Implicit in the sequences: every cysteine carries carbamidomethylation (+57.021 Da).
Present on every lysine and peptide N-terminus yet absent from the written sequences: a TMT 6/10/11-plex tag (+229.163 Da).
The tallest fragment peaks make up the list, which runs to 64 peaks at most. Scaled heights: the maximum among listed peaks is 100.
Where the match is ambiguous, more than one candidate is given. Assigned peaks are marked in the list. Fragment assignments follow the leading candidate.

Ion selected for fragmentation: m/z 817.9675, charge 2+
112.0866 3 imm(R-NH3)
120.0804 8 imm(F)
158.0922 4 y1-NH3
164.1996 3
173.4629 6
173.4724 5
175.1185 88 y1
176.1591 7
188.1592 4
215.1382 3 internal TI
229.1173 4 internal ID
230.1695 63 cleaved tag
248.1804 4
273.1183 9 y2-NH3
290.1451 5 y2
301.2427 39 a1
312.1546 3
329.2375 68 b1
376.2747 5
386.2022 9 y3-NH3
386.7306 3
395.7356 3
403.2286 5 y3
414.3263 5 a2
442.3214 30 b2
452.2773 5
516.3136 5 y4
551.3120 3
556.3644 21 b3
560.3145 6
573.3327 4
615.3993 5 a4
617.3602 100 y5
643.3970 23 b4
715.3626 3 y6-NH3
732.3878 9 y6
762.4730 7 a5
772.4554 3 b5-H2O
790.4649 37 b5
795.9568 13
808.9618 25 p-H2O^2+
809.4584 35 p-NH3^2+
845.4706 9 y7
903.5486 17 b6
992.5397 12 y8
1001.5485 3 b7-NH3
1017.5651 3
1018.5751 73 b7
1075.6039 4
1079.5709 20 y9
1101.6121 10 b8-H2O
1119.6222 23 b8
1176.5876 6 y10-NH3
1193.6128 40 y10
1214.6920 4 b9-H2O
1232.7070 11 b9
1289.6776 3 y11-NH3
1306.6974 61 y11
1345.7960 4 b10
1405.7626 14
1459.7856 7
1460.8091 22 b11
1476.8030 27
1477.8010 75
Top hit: VINSFIDTIIDR - 99%
Mods: only the fixed ones; Mass error: -2.3 ppm; Bond coverage: 11 of 11; Source protein: Uncharacterized protein (CTHT_0057700, G0SCL9); Protein positions: 272-283; Protein's organism: Chaetomium thermophilum; Neutral mass: 1633.920 Da

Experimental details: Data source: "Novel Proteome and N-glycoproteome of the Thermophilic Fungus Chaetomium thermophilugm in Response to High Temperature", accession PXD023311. The sample analysed here came from Thermochaetoides thermophila. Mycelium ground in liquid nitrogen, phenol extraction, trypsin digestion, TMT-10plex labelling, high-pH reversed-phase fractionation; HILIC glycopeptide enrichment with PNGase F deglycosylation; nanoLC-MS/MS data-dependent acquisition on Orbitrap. The sample: strain: CGMCC 3.17990; material: mycelium; medium: CCM medium; time: 3 days growth; temperature: 30, 50 and 55 °C mixed in one TMT set; fraction: 14. Protease: trypsin. Which instrument and fragmentation? Q Exactive Plus and HCD.